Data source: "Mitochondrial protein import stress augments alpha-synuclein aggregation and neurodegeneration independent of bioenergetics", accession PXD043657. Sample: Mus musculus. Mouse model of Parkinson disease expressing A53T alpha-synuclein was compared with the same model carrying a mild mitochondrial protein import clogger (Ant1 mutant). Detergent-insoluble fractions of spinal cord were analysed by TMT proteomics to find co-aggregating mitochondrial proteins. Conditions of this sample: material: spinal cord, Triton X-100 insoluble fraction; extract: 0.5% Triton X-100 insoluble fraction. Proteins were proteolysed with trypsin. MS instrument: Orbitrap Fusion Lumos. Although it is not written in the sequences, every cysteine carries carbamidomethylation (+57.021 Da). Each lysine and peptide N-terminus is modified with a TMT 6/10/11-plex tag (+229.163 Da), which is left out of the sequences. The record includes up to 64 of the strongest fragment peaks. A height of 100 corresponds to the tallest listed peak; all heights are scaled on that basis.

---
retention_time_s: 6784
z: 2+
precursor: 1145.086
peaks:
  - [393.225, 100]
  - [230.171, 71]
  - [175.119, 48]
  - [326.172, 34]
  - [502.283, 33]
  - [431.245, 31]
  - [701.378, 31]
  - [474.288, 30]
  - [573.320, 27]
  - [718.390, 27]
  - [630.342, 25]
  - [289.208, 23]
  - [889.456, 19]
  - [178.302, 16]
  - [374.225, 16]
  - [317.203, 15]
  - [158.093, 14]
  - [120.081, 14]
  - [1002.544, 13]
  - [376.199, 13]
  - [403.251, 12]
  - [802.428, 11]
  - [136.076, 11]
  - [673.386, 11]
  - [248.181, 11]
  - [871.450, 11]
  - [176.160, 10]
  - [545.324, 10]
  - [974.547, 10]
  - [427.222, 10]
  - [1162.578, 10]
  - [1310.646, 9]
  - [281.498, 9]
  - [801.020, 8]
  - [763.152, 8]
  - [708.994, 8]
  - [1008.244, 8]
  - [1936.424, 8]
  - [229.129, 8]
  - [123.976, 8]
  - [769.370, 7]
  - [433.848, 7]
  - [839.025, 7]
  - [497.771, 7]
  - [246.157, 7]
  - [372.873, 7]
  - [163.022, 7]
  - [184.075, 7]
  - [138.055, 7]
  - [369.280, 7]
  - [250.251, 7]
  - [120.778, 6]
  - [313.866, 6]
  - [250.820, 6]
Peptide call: SGGAAGATSLCFVYPLDFAR
Confidence: confident
Elemental formula: C100[13C]4H158N25[15N]O30S; Intensity explained: 77%; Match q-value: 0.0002; Observed mass: 2288.157 Da; Residues whose order the peaks leave open: F12-Y14, P15-D17
Peak labels: 120.081 (F immonium); 136.076 (Y immonium); 158.093 (y1-NH3); 175.119 (y1); 229.129 (y2-NH3); 230.171 (cleaved tag); 246.157 (y2); 289.208 (a1); 317.203 (b1); 326.172 (PLD internal); 374.225 (b2); 376.199 (y3-NH3); 393.225 (y3); 403.251 (a3); 431.245 (b3); 474.288 (a4); 502.283 (b4); 545.324 (a5); 573.320 (b5); 630.342 (b6); 673.386 (a7); 701.378 (b7); 718.390 (y6); 802.428 (b8); 871.450 (b9-H2O); 889.456 (b9); 974.547 (a10); 1002.544 (b10); 1162.578 (b11)